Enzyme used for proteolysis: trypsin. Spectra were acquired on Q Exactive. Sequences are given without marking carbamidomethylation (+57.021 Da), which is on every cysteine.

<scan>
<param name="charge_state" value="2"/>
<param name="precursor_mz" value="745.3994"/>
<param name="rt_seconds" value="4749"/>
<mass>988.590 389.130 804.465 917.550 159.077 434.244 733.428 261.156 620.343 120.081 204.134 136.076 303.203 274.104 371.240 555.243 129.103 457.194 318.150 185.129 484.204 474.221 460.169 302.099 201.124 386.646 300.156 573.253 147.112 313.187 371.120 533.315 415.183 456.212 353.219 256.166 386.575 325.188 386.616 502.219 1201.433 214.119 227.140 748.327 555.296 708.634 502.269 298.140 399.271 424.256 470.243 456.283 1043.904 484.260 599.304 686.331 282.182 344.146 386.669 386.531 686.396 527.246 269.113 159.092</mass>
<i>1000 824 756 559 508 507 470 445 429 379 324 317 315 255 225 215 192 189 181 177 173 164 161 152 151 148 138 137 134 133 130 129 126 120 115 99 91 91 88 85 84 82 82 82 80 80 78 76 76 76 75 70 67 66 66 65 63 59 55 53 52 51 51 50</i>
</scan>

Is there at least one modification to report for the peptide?
No modification to report.

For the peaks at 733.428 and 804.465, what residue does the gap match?
Peak-to-peak difference 71.037; matches alanine (A), residue mass 71.037.

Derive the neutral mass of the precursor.
Applying (m/z − 1.00728) × 2 yields 1488.784 Da.

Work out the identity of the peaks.
129.10,y(1)-H2O
147.11,y(1)
159.08,b(2)
185.13,internal-IA
201.12,internal-LS
204.13,y(2)
256.17,internal-ALA
274.10,b(3)
300.16,internal-DIA
302.10,internal-ADD
303.20,y(3)
318.15,internal-SVM
344.15,internal-DDI
371.12,b(4)-H2O
389.13,b(4)
415.18,internal-ADDI
434.24,y(4)
474.22,a(5)
484.20,b(5)-H2O
502.22,b(5)
533.32,y(5)
555.24,b(6)-H2O
573.25,b(6)
620.34,y(6)
686.33,b(7)
733.43,y(7)
804.47,y(8)
917.55,y(9)
988.59,y(10)

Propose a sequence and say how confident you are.
SADDIALALSVMVGK, 0.99

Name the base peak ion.
The ion y(10) accounts for m/z 988.590: the last 10 residues (ALALSVMVGK), charge 1+.

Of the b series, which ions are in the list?
b2, b3, b4, b5, b6 and b7.

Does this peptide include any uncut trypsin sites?
No missed sites.

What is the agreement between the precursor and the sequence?
Using the theoretical m/z of 745.4002, one obtains an error of -1.0 ppm.